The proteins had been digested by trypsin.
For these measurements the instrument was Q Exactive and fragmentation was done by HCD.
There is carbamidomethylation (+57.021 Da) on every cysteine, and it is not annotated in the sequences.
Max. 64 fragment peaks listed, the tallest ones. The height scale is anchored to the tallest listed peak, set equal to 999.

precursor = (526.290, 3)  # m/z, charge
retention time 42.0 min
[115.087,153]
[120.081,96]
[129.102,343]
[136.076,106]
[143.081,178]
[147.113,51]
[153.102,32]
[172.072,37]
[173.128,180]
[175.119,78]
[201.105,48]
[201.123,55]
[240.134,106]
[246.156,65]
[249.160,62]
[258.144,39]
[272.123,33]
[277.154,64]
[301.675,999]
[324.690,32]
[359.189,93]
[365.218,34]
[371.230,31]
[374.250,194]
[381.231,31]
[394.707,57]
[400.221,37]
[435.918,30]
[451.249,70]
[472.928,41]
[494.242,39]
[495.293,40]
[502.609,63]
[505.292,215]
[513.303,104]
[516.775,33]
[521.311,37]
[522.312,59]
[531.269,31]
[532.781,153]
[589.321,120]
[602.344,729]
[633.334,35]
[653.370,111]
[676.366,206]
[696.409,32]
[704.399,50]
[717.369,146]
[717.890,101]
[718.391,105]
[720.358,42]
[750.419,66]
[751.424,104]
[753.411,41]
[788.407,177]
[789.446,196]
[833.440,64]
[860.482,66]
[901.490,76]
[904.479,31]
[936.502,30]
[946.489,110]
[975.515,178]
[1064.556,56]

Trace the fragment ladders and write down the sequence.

Precursor at m/z 526.290 and 3+, hence neutral mass 1575.848 Da.

We read the y series from the C-terminus, starting from water plus a proton (19.018):
y1 175.119: +156.101 = R
y2 246.156: +71.037 = A
y3 374.250: +128.094 = K
y4 505.292: +131.042 = M
y5 602.344: +97.052 = P
y6 717.369: +115.025 = D
y7 788.407: +71.038 = A
y8 901.490: +113.083 = L/I
y9 1064.556: +163.066 = Y
Gap between the last y ion and the whole peptide (MH+): 512.30 = a gap (residues unknown)

b series, reading in from the N-terminus, initial value a proton (1.007):
b2 143.081: +142.074 = a gap consistent with A + A
b3 272.123: +129.042 = E
b4 400.221: +128.098 = K
b5 513.303: +113.082 = L/I
b6 676.366: +163.063 = Y
b7 789.446: +113.080 = L/I
b8 860.482: +71.036 = A
b9 975.515: +115.033 = D

So far the sequence reads (142.074 Da)EKLYLADPMKAR, with masses in place of the unread parts. I and L are not distinguished.

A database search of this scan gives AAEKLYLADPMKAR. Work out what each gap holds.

Gap 142.074 -> AA (142.074)
Calculated mass 1575.844 Da; observed 1575.848 Da.

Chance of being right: 99%
Peaks accounted for: a2 = 115.09; imm(Y) = 136.08; b2 = 143.08; y1 = 175.12; int. EK-H2O = 240.13; y2 = 246.16; int. LY-CO = 249.16; int. EK = 258.14; b3 = 272.12; int. LY = 277.15; y5^2 = 301.68; y6^2 = 359.19; int. EKL = 371.23; y3 = 374.25; y7^2 = 394.71; b4 = 400.22; y11^3 = 435.92; y8^2 = 451.25; b5-H2O = 495.29; y13^3 = 502.61; y4 = 505.29; b5 = 513.30; y9^2 = 532.78; y10^2 = 589.32; y5 = 602.34; y11^2 = 653.37; b6 = 676.37; y6 = 717.37; y12^2 = 717.89; y12^2 13C = 718.39; y13^2 = 753.41; y7 = 788.41; b7 = 789.45; b8 = 860.48; y8 = 901.49; b9 = 975.52; y9 = 1064.56